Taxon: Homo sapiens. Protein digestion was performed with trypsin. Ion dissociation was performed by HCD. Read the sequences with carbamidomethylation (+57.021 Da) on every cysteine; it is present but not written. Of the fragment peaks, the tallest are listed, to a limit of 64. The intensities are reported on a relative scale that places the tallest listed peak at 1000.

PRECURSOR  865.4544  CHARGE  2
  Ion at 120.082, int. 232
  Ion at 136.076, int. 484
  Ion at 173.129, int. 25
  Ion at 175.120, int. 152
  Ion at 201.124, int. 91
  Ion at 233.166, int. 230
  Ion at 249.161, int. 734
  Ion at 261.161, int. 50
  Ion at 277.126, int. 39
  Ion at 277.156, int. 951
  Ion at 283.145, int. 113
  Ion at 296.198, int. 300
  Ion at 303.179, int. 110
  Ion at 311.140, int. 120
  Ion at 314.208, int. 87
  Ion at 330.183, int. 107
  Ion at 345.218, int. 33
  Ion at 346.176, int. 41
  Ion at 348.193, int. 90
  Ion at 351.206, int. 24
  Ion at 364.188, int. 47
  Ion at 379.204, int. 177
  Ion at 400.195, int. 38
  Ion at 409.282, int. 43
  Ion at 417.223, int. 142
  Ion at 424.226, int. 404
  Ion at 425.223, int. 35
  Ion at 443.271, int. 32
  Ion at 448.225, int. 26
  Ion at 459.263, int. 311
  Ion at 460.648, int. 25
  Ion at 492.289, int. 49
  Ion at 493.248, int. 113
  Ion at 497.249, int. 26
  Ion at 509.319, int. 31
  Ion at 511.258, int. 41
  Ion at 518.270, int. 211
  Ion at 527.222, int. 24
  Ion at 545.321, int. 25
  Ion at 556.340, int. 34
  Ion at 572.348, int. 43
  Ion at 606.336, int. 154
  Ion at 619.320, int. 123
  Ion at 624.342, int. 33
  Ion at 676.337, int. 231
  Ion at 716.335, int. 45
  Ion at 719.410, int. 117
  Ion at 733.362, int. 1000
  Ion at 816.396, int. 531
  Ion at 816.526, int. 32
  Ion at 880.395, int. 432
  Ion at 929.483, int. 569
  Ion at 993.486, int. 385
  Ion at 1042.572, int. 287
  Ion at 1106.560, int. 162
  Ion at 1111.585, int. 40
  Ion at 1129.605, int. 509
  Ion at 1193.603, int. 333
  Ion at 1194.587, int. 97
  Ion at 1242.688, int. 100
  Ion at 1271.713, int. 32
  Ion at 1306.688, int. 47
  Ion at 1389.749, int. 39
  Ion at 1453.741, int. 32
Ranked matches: {"LYFISLLM(+15.99)GGTTNQR": "99%"}
Modifications: oxidation on M8
Calculated monoisotopic mass: 1728.8869 Da
Intensity explained: 88%
Protein match: E3 ubiquitin-protein transferase RMND5A (RMND5A, Q9H871)
Position in protein: 197-211
Measured neutral mass: 1728.894 Da
Annotation: 120.082 [imm(F)] | 136.076 [imm(Y)] | 173.129 [internal IS-CO] | 175.120 [y1] | 201.124 [internal IS] | 233.166 [internal FI-CO] | 249.161 [a2] | 261.161 [internal FI] | 277.156 [b2] | 283.145 [internal YF-CO] | 296.198 [internal ISL-H2O] | 303.179 [y2] | 311.140 [internal YF] | 314.208 [internal ISL] | 330.183 [internal FIS-H2O] | 348.193 [internal FIS] | 400.195 [y3-NH3] | 417.223 [y3] | 424.226 [b3] | 497.249 [y9²⁺] | 511.258 [internal YFIS] | 518.270 [y4] | 606.336 [b5-H2O] | 619.320 [y5] | 624.342 [b5] | 676.337 [y6] | 716.335 [y7-NH3] | 719.410 [b6-H2O] | 733.362 [y7] | 816.396 [y8-CH4SO] | 880.395 [y8] | 929.483 [y9-CH4SO] | 993.486 [y9] | 1042.572 [y10-CH4SO] | 1106.560 [y10] | 1111.585 [b10] | 1129.605 [y11-CH4SO] | 1193.603 [y11] | 1242.688 [y12-CH4SO] | 1306.688 [y12] | 1389.749 [y13-CH4SO] | 1453.741 [y13]